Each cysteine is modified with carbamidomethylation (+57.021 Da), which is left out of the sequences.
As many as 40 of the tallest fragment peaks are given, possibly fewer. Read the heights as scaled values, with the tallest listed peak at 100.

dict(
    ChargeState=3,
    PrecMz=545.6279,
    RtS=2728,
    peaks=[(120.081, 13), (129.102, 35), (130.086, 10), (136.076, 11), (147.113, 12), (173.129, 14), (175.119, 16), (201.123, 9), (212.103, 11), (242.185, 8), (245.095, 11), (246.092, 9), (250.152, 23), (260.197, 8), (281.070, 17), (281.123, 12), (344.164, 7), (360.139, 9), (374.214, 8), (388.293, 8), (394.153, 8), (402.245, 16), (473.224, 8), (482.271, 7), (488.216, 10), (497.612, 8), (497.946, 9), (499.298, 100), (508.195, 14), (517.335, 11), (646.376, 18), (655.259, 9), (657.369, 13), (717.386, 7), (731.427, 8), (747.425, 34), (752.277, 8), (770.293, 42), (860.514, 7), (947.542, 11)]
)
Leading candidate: SGPM(+15.99)VVTSLTEELKK, very high
Chemical formula: C70H123N17O25S | Matched intensity: 34% | Backbone bonds with an ion: 9 of 14 | Taxon: Homo sapiens | Measured neutral mass: 1633.862 Da | Stretches of unproven order: S1-G2, P3-V5, V6-T7, L13-K14
Explained peaks: y(1)-H2O = 129.102; y(1)-NH3 = 130.086; y(1) = 147.113; int. PM(+15.99)V = 344.164; int. TEE = 360.139; y(6)^2 = 374.214; y(3) = 388.293; int. LTEE = 473.224; b(5) = 488.216; y(13)^3 = 497.612; y(13)^3 isotope = 497.946; y(4) = 517.335; y(5) = 646.376; y(6) = 747.425; y(7) = 860.514; y(8) = 947.542

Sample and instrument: Derived from Homo sapiens. The technique used to fragment the peptides was HCD.